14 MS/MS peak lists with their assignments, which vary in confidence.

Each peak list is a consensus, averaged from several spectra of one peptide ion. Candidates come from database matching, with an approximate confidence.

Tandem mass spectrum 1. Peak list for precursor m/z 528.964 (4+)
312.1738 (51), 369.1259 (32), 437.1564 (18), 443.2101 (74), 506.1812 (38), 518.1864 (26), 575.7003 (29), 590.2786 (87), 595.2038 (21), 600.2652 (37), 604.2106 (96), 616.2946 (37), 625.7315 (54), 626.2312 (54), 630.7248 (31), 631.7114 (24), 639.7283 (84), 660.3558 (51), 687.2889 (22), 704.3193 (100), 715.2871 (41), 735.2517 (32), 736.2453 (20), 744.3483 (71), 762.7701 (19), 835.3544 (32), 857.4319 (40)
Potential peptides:
1. C(+57.02)AHHNN(+0.98)HYDGAMNFMHR, 60%
2. C(+57.02)AHHN(+0.98)NHYDGAMNFMHR, 35%
The peaks do not settle the modification site.
Organism: Zea mays
What each peak is for the leading candidate:
y(2): 312.1738
b(3): 369.1259
y(3): 443.2101
b(4): 506.1812
b(8)²⁺: 518.1864
b(9)²⁺: 575.7003
y(4): 590.2786
b(10)-H2O²⁺: 595.2038
b(10)²⁺: 604.2106
b(11)-H2O²⁺: 630.7248
b(11)²⁺: 639.7283
y(5)-NH3: 687.2889
y(5): 704.3193
b(6): 735.2517
b(6) M+1: 736.2453
y(6): 835.3544

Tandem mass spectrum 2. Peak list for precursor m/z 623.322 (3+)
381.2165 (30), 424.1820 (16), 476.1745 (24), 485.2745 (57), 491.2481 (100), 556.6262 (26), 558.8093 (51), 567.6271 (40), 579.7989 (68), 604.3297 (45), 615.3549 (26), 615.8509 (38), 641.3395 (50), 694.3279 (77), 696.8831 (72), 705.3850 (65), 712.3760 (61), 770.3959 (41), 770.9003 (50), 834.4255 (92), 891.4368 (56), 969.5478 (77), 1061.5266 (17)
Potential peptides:
1. AEGAM(+15.99)YLFPQIHLPHK, 90%
Cleavages seen: 7 of 15
What each peak is:
y(3): 381.2165
M(+15.99)YL internal: 424.1820
b(5): 476.1745
y(8)²⁺: 485.2745
y(14)³⁺: 556.6262
y(9)²⁺: 558.8093
y(10)²⁺: 615.3549
y(10)²⁺ M+1: 615.8509
y(11)²⁺: 696.8831
y(12)²⁺: 770.3959
y(12)²⁺ M+1: 770.9003
y(14)²⁺: 834.4255
y(8): 969.5478

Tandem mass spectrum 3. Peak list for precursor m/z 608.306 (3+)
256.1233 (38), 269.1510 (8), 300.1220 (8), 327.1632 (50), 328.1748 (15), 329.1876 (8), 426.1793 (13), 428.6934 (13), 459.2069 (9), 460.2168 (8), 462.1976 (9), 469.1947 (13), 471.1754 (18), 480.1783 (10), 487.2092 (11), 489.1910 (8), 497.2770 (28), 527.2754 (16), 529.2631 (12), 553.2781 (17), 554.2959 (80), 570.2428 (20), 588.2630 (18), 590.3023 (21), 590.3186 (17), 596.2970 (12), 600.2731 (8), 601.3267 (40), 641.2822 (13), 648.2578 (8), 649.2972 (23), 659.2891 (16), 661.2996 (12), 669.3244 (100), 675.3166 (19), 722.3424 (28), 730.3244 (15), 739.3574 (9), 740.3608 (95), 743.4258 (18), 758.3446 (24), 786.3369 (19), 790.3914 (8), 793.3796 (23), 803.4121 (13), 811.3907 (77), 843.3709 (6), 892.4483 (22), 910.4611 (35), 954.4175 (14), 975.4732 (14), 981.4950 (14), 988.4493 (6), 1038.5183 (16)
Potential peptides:
1. (+42.01)-AAAAVTSNGGAVAAN(+0.98)GPAPGR, 99%
Cleavages seen: 12 of 20
What each peak is:
b(3): 256.1233
NGGA internal: 300.1220
b(4): 327.1632
y(3): 329.1876
y(5): 497.2770
b(6): 527.2754
y(6): 554.2959
b(7)-H2O: 596.2970
y(7): 669.3244
y(8): 740.3608
y(9): 811.3907
y(10): 910.4611
y(11): 981.4950
y(12): 1038.5183

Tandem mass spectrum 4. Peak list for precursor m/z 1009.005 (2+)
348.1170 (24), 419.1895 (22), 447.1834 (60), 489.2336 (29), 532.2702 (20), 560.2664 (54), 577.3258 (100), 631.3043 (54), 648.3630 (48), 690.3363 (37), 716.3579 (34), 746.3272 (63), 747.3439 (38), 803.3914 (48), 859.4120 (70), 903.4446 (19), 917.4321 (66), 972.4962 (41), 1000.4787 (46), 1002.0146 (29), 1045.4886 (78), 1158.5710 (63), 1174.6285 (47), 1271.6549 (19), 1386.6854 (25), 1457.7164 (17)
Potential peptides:
1. AM(+15.99)EVLADILQNSNLDQAR, 99%
Cleavages seen: 11 of 17
What each peak is:
b(3): 348.1170
a(4): 419.1895
b(4): 447.1834
y(4): 489.2336
a(5): 532.2702
b(5): 560.2664
b(6): 631.3043
y(6): 716.3579
b(7): 746.3272
y(7): 803.3914
b(8): 859.4120
y(8): 917.4321
b(9): 972.4962
precursor-NH3²⁺: 1000.4787
y(9): 1045.4886
y(10): 1158.5710
y(11): 1271.6549
y(12): 1386.6854
y(13): 1457.7164

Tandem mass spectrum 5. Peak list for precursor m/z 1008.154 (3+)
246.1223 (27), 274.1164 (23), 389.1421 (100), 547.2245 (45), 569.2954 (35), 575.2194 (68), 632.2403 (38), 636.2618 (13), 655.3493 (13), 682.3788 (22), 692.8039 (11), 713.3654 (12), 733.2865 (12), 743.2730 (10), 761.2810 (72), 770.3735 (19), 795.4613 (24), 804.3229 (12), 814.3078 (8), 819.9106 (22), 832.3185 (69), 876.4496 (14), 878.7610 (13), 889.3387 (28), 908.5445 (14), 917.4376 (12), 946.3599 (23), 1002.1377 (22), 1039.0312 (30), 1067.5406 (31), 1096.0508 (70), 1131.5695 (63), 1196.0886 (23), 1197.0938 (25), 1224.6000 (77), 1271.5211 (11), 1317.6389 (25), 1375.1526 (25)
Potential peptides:
1. C(+57.02)LDWGEAGGPDLIVDDGGDATLLIHEGVK, 99%
Cleavages seen: 16 of 28
What each peak is:
a(2): 246.1223
b(2): 274.1164
b(3): 389.1421
a(4): 547.2245
y(5): 569.2954
b(4): 575.2194
b(5): 632.2403
y(13)²⁺: 655.3493
y(6): 682.3788
a(6): 733.2865
b(6)-H2O: 743.2730
b(6): 761.2810
y(15)²⁺: 770.3735
y(7): 795.4613
a(7): 804.3229
b(7)-H2O: 814.3078
y(16)²⁺: 819.9106
b(7): 832.3185
y(17)²⁺: 876.4496
y(26)³⁺: 878.7610
b(8): 889.3387
y(8): 908.5445
b(9): 946.3599
precursor-H2O³⁺: 1002.1377
y(20)²⁺: 1039.0312
y(21)²⁺: 1067.5406
y(22)²⁺: 1096.0508
y(23)²⁺: 1131.5695
y(24)²⁺: 1196.0886
y(25)²⁺: 1224.6000
b(12): 1271.5211
y(26)²⁺: 1317.6389
y(27)²⁺: 1375.1526

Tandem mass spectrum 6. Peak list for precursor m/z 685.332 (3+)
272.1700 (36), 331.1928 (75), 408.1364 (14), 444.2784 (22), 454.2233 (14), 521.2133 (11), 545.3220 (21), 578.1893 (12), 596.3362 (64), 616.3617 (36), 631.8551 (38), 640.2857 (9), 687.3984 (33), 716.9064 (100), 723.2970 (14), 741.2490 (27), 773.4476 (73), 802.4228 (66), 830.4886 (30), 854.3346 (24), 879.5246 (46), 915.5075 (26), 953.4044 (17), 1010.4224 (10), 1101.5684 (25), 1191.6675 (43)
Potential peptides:
1. AMMDEYLVGEIDAATIPSK, 99%
Cleavages seen: 12 of 18
What each peak is:
y(3): 331.1928
DEY internal: 408.1364
y(4): 444.2784
DEYL internal: 521.2133
y(5): 545.3220
b(5): 578.1893
y(6): 616.3617
y(7): 687.3984
b(6): 741.2490
y(8): 802.4228
b(7): 854.3346
y(9): 915.5075
b(8): 953.4044
b(9): 1010.4224
y(11): 1101.5684

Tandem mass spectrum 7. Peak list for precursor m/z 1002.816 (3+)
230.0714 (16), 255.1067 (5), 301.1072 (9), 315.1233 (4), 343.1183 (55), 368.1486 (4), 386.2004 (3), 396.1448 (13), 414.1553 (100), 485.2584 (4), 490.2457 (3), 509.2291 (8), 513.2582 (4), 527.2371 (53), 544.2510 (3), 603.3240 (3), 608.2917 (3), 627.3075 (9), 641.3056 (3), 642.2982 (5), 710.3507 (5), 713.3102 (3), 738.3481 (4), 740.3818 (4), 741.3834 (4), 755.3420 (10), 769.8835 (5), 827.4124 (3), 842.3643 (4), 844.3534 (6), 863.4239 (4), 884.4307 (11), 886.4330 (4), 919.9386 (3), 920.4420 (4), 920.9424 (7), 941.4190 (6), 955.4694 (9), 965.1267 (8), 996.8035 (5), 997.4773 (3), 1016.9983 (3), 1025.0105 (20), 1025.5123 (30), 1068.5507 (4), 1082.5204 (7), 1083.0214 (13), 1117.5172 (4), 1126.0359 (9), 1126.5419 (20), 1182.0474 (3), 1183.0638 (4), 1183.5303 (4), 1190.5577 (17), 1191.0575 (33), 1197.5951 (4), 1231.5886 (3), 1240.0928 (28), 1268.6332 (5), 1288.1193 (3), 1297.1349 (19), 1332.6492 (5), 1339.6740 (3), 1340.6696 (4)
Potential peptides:
1. (+42.01)-AGN(+0.98)GAIVESDPLN(+0.98)WGAAAAELAGSHLDEVK, 99%
Cleavages seen: 21 of 29
Organism: Zea mays
What each peak is:
GN(+0.98)G internal: 230.0714
GN(+0.98)GA internal: 301.1072
a(4): 315.1233
b(4): 343.1183
b(5)-H2O: 396.1448
b(5): 414.1553
y(4): 490.2457
b(6)-H2O: 509.2291
b(6): 527.2371
y(5): 603.3240
b(7)-H2O: 608.2917
y(6): 740.3818
y(15)²⁺: 741.3834
b(8): 755.3420
y(16)²⁺: 769.8835
y(7): 827.4124
b(9): 842.3643
y(8): 884.4307
y(18)²⁺: 920.4420
y(18)²⁺ M+1: 920.9424
y(9): 955.4694
y(29)³⁺: 965.1267
precursor-H2O³⁺: 996.8035
y(20)-NH3²⁺: 1016.9983
y(20)²⁺: 1025.5123
y(10): 1068.5507
y(21)²⁺: 1083.0214
y(22)-H2O²⁺: 1117.5172
y(22)²⁺: 1126.5419
y(23)-H2O²⁺: 1182.0474
y(23)²⁺: 1191.0575
y(11): 1197.5951
y(24)-H2O²⁺: 1231.5886
y(12): 1268.6332
y(25)-H2O²⁺: 1288.1193
y(25)²⁺: 1297.1349
y(26)²⁺: 1332.6492
y(13): 1339.6740
y(13) M+1: 1340.6696

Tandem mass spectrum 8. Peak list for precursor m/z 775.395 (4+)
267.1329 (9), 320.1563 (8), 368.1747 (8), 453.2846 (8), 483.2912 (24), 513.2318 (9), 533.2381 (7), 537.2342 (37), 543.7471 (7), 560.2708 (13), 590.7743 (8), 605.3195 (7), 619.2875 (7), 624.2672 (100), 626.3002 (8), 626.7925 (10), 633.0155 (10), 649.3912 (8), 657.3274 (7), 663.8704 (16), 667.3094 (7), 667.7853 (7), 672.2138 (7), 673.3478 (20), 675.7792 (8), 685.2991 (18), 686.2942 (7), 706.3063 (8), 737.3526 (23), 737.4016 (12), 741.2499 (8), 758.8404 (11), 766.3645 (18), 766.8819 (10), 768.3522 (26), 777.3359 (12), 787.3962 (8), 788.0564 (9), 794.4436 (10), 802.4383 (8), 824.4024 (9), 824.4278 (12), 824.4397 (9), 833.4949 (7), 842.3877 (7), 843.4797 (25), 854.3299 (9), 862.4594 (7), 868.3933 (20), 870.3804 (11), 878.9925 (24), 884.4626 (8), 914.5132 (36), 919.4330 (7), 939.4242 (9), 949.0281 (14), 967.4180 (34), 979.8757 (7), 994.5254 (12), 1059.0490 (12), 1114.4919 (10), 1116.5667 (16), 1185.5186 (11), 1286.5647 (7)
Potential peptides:
1. ALGQIKPPGVEVHFIVAAC(+57.02)ENMISGTGM(+15.99)R, 90%
Cleavages seen: 12 of 28
What each peak is:
b(5): 483.2912
EVHF internal: 513.2318
y(5): 537.2342
y(6)-CH4SO: 560.2708
y(6): 624.2672
b(13)²⁺: 663.8704
y(7)-CH4SO: 673.3478
y(7): 737.3526
b(14)²⁺: 737.4016
b(22)³⁺: 788.0564
b(16)²⁺: 843.4797
y(8): 868.3933
b(17)²⁺: 878.9925
b(18)²⁺: 914.5132
b(19)²⁺: 994.5254
b(20)²⁺: 1059.0490

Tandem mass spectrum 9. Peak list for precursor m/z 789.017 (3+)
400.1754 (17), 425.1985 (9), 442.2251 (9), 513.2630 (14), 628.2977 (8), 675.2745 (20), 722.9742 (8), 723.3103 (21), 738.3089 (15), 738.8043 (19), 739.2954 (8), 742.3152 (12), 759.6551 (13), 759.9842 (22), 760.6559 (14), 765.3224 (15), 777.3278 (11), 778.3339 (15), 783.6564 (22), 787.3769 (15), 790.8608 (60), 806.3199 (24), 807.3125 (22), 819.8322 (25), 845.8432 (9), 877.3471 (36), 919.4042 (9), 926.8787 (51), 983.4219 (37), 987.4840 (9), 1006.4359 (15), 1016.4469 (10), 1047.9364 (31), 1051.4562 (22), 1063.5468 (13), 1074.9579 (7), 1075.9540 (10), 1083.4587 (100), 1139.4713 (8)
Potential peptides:
1. AQAELVDYHGSGMSIMEM(+15.99)SHR, 85%
2. AQAELVDYHGSGMSIM(+15.99)EMSHR, 10%
The peaks do not settle the modification site.
Cleavages seen: 12 of 20
What each peak is for the leading candidate:
b(4): 400.1754
QAEL internal: 442.2251
b(5): 513.2630
y(5): 675.2745
y(13)²⁺: 738.3089
y(13)²⁺ M+1: 738.8043
y(13)²⁺ M+2: 739.2954
y(6)-CH4SO: 742.3152
y(20)³⁺: 765.3224
y(6): 806.3199
y(6) M+1: 807.3125
y(14)²⁺: 819.8322
y(15)²⁺: 877.3471
y(7): 919.4042
y(16)²⁺: 926.8787
y(17)²⁺: 983.4219
y(8): 1006.4359
y(18)²⁺: 1047.9364
y(19)-CH4SO²⁺: 1051.4562
y(19)-NH3²⁺: 1074.9579
y(19)²⁺: 1083.4587

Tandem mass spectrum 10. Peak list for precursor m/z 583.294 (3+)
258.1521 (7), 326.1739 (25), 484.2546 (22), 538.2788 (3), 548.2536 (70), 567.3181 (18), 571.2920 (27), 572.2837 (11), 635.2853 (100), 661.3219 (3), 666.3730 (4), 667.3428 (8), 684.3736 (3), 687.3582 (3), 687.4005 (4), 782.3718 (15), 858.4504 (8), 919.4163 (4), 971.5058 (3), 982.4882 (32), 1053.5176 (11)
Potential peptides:
1. AAPVEVVYGNISPEM(+15.99)R, 90%
Cleavages seen: 3 of 15
What each peak is:
PVE internal: 326.1739
y(4)-CH4SO: 484.2546
y(4): 548.2536
b(6): 567.3181
y(5)-CH4SO: 571.2920
y(5): 635.2853
y(6)-CH4SO: 684.3736

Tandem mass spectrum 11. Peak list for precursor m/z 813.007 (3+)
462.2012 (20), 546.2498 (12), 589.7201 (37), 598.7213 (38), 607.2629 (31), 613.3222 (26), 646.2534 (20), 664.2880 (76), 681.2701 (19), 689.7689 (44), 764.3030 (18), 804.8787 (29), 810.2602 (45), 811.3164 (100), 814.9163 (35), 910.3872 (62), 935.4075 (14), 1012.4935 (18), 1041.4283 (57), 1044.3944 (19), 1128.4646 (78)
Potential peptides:
1. C(+57.02)SDVSC(+57.02)TIDASLSMVM(+15.99)GDDMVK, 90%
Cleavages seen: 7 of 21
What each peak is:
SC(+57.02)TI internal: 462.2012
y(5): 607.2629
y(6): 664.2880
b(7): 810.2602
y(7): 811.3164
y(8): 910.3872
y(9): 1041.4283
y(10): 1128.4646

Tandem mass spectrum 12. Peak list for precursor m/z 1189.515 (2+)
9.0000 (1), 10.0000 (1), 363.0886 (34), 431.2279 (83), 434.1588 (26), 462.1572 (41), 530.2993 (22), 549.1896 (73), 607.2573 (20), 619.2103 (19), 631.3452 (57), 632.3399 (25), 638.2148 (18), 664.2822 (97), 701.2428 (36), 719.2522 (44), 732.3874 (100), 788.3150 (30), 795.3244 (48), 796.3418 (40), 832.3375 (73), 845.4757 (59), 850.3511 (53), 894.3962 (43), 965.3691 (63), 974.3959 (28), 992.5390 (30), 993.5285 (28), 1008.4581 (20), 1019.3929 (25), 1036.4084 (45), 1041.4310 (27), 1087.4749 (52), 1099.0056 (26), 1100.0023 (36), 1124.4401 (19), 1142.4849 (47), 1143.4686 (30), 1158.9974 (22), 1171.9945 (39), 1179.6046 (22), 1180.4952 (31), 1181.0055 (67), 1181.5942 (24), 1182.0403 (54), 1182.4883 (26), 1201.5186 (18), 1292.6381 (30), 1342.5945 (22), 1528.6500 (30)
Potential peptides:
1. C(+57.02)SDVSSTIDASLTM(+15.99)VMGDDMVK, 99%
Cleavages seen: 12 of 21
Organism: Zea mays
What each peak is:
b(3): 363.0886
a(4): 434.1588
b(4): 462.1572
b(5): 549.1896
y(5): 607.2573
y(6): 664.2822
b(7)-H2O: 719.2522
y(7): 795.3244
b(8)-H2O: 832.3375
b(8): 850.3511
y(8): 894.3962
b(9): 965.3691
y(19)²⁺: 1008.4581
b(10): 1036.4084
y(9): 1041.4310
y(10)-H2O: 1124.4401
y(10): 1142.4849
precursor-H2O²⁺: 1180.4952
precursor-NH3²⁺: 1181.0055
y(12): 1342.5945
y(14): 1528.6500

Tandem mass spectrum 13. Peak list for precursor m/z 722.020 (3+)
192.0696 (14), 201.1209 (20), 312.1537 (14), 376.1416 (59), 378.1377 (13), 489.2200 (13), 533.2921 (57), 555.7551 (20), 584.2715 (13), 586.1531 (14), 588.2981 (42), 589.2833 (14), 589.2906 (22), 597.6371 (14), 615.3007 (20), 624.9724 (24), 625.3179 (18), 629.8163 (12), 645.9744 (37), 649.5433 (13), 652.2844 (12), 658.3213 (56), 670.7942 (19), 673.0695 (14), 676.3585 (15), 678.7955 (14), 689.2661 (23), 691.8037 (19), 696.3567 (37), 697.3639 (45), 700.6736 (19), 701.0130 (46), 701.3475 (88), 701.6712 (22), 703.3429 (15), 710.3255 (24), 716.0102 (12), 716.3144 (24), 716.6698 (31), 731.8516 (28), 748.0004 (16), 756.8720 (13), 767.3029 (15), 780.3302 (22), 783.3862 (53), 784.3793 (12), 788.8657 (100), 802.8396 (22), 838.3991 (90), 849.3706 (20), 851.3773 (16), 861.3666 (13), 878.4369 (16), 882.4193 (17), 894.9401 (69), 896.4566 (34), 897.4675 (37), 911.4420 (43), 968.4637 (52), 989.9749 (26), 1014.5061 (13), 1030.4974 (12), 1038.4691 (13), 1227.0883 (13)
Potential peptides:
1. DLM(+15.99)IVNM(+15.99)GPQHPSMHGVLR, 90%
Cleavages seen: 8 of 18
Organism: Zea mays
What each peak is:
a(2): 201.1209
b(3)-CH4SO: 312.1537
b(3): 376.1416
b(4): 489.2200
b(5): 588.2981
y(11)²⁺: 629.8163
y(17)³⁺: 645.9744
y(12)²⁺: 658.3213
precursor-CH4SO³⁺: 700.6736
precursor-CH4SO³⁺ M+1: 701.0130
precursor-CH4SO³⁺ M+2: 701.3475
precursor-CH4SO³⁺ M+3: 701.6712
precursor-H2O³⁺: 716.0102
precursor-NH3³⁺: 716.3144
y(13)²⁺: 731.8516
y(14)-CH4SO²⁺: 756.8720
y(14)-NH3²⁺: 780.3302
y(14)²⁺: 788.8657
y(15)²⁺: 838.3991
b(7): 849.3706
y(8)-H2O: 878.4369
y(16)²⁺: 894.9401
y(8): 896.4566
y(8) M+1: 897.4675
y(17)²⁺: 968.4637

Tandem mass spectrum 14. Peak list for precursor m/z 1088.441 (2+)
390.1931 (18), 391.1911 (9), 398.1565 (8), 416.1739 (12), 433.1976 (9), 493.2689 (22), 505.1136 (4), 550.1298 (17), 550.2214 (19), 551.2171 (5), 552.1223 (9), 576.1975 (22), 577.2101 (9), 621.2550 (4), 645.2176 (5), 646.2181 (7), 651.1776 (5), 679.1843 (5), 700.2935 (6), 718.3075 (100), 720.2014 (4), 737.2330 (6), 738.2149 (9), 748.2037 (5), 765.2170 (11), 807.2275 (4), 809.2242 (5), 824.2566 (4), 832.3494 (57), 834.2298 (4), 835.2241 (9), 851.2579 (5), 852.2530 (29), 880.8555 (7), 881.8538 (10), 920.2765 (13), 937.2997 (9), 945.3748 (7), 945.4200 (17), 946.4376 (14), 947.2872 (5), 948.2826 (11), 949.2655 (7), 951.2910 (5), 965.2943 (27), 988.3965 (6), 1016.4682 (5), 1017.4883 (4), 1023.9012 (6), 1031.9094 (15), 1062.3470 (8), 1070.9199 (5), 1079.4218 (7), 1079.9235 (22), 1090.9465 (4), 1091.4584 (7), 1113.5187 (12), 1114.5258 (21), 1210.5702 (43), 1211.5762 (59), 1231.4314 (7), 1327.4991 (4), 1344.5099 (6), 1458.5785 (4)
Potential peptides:
1. (+42.01)-ASSQC(+57.02)C(+57.02)DN(+0.98)PPALNPAC(+57.02)GEGK, 98%
Cleavages seen: 14 of 19
What each peak is:
y(4): 390.1931
y(4) M+1: 391.1911
b(4)-H2O: 398.1565
b(4): 416.1739
PPALN internal: 493.2689
y(5): 550.2214
y(5) M+1: 551.2171
b(5): 576.1975
b(5) M+1: 577.2101
y(6): 621.2550
y(7)-H2O: 700.2935
y(7): 718.3075
y(8): 832.3494
b(7)-NH3: 834.2298
b(7): 851.2579
y(16)²⁺: 880.8555
y(9): 945.4200
y(9) M+1: 946.4376
b(8)-H2O: 948.2826
b(8)-NH3: 949.2655
y(18)²⁺: 988.3965
y(10): 1016.4682
y(10) M+1: 1017.4883
y(19)²⁺: 1031.9094
precursor-H2O²⁺: 1079.4218
precursor-NH3²⁺: 1079.9235
y(11): 1113.5187
y(12): 1210.5702
y(12) M+1: 1211.5762
b(11): 1231.4314
b(12)-NH3: 1327.4991
b(12): 1344.5099
b(13): 1458.5785

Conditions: Taxonomy: Zea mays. How were the ions fragmented? By CID.